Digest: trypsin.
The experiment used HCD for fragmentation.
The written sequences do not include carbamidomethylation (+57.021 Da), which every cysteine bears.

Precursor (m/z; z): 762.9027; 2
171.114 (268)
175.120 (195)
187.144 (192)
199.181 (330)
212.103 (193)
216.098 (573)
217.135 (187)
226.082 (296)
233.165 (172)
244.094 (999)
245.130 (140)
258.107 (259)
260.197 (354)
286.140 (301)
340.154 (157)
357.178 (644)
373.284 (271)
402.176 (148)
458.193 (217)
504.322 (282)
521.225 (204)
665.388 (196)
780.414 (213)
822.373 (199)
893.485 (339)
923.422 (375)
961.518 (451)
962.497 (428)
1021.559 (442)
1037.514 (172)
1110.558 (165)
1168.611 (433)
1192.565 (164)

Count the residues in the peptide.
12 residues long.

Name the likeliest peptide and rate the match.
NELFQLDEYIIK (0.99)

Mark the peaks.
a(2) at 216.10; b(2)-H2O at 226.08; b(2) at 244.09; y(2) at 260.20; b(3)-NH3 at 340.15; b(3) at 357.18; y(3) at 373.28; internal-LDEY at 521.23; y(5) at 665.39; y(6) at 780.41; y(8) at 1021.56

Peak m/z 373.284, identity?
The ion y(3) accounts for m/z 373.284: the last 3 residues (IIK), charge 1+.

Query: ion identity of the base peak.
The peak at m/z 244.094 comes from b(2), that is, the first 2 residues (NE), charge 1+.

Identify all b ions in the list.
b2 and b3.